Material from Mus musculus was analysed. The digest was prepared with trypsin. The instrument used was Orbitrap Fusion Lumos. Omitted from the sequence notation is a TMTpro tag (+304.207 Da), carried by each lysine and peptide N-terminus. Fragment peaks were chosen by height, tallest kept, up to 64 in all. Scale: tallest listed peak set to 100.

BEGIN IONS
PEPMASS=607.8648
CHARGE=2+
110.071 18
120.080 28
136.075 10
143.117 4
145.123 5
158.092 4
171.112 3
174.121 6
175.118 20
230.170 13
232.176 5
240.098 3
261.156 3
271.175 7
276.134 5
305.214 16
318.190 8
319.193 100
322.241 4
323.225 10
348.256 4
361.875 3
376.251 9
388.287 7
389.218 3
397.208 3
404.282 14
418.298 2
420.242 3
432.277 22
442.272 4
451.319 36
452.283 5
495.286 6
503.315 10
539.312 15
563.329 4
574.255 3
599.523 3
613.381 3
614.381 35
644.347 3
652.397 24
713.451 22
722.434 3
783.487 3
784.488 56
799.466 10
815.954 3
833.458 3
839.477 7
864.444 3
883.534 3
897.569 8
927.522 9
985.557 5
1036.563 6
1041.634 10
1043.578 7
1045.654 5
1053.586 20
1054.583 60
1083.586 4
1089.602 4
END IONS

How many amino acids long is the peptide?
The peptide has 7 residues.

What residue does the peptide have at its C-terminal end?
Arginine, i.e. R.

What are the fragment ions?
120.08: imm(F)
136.08: imm(Y)
158.09: y1-NH3
175.12: y1
271.18: y2-NH3
305.21: tag ion
348.26: a1
376.25: b1
389.22: LFQ internal
420.24: y6++
539.31: b2
563.33: y4
652.40: b3
799.47: b4
839.48: y6
927.52: b5

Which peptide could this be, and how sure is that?
1. AYLFQLR [good]